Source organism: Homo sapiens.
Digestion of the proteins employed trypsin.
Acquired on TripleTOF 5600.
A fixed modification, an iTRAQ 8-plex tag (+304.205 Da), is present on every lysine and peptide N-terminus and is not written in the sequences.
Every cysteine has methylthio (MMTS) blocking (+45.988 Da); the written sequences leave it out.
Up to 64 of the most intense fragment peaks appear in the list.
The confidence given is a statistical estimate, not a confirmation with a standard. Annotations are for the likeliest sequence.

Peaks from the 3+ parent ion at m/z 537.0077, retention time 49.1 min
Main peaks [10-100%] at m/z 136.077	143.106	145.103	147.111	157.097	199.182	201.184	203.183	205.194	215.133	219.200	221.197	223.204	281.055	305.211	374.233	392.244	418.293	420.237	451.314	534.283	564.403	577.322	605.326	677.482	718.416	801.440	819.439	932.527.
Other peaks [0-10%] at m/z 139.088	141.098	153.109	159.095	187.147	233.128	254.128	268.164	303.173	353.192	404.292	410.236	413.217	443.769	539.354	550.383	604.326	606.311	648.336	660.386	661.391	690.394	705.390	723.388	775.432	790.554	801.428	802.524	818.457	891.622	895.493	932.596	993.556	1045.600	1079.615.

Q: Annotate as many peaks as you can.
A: 451.314 (y1 +K) | 564.403 (y2 +I) | 677.482 (y3 +L) | 790.554 (y4 +L) | 891.622 (y5 +T) | 420.237 (b1 +D) | 534.283 (b2 +N) | 605.326 (b3 +A) | 718.416 (b4 +L) | 819.439 (b5 +T) | 932.527 (b6 +L) | 1045.600 (b7 +L) | 801.440 (b5-H2O) | 392.244 (a1) | 577.322 (a3) | 305.211 (tag ion)

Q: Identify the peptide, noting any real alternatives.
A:
- DNALTLLIK - firm

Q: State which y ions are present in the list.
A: y1, y2, y3, y4 and y5.

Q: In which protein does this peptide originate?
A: Protein unc-45 homolog A (UNC45A, Q9H3U1), residues 313 to 321.

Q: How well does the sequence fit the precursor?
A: By calculation the m/z is 537.0097, which means an error of -3.7 ppm.

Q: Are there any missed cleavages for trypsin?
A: No, none.